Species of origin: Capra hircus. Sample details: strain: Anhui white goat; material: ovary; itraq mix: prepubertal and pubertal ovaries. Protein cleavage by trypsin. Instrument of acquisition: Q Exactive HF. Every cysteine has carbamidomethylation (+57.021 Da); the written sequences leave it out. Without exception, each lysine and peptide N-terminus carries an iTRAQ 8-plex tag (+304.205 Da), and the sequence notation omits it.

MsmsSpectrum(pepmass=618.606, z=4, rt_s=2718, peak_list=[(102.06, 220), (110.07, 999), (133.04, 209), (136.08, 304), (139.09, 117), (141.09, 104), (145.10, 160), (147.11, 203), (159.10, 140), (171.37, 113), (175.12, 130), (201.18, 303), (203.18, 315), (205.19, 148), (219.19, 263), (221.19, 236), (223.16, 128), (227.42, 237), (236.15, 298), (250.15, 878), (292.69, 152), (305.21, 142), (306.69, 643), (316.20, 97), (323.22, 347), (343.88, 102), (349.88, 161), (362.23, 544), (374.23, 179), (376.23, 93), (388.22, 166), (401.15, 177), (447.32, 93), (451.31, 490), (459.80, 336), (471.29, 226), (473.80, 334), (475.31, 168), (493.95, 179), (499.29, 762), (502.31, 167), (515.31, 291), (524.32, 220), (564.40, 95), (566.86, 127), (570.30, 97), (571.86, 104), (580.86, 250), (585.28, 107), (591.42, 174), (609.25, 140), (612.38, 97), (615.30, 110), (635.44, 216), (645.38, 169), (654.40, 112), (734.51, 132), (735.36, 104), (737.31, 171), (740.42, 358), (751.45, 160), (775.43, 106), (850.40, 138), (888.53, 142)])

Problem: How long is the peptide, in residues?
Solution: Residue count: 17.

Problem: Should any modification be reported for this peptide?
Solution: No, nothing to report.

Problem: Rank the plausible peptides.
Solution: GHLYLPGMDHAQLVAIK
How sure: 0.99

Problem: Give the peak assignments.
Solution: 451.31 = y1; 564.40 = y2; 635.44 = y3; 734.51 = y4; 362.23 = b1; 499.29 = b2; 250.15 = b2^2+; 612.38 = b3; 306.69 = b3^2+; 775.43 = b4; 388.22 = b4^2+; 888.53 = b5; 471.29 = a2; 401.15 = internal PGMD; 110.07 = imm H; 136.08 = imm Y; 305.21 = whole tag